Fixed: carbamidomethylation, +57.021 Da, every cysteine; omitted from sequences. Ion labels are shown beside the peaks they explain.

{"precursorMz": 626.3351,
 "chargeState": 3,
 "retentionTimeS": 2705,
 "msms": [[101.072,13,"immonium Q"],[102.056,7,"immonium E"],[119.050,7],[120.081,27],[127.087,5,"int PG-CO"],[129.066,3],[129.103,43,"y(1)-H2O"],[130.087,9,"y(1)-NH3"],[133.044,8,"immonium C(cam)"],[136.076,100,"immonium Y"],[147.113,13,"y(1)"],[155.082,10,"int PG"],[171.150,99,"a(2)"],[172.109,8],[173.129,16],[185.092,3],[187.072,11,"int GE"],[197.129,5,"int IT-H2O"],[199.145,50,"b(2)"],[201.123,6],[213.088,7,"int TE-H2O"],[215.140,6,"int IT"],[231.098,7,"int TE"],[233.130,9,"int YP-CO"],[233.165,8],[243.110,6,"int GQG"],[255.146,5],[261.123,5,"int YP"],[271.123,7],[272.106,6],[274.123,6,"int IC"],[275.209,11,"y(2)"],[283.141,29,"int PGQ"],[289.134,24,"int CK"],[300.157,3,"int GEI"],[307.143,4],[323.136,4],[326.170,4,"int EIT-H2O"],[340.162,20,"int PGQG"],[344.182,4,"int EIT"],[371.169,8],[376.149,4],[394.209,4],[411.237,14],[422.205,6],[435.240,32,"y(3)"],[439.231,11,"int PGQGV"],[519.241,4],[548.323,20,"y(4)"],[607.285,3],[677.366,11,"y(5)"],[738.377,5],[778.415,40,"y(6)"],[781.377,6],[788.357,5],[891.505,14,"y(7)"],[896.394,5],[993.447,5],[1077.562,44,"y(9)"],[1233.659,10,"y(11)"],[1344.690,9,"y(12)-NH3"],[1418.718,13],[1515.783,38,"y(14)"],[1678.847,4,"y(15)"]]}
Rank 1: VVYPGQGVGEITEICKK (0.99)
Mass error: +3.7 ppm; Bond coverage: 11 of 16; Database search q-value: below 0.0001; Source protein: CarD family transcriptional regulator (FUT82_12310, A0A0B7GUN2); Measured neutral mass: 1875.983 Da; Stretches of unproven order: P4-Q6, G7-V8, G9-E10

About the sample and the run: Sample conditions: material: cell pellet. The enzyme used for digestion was trypsin. Acquisition was done on Q Exactive.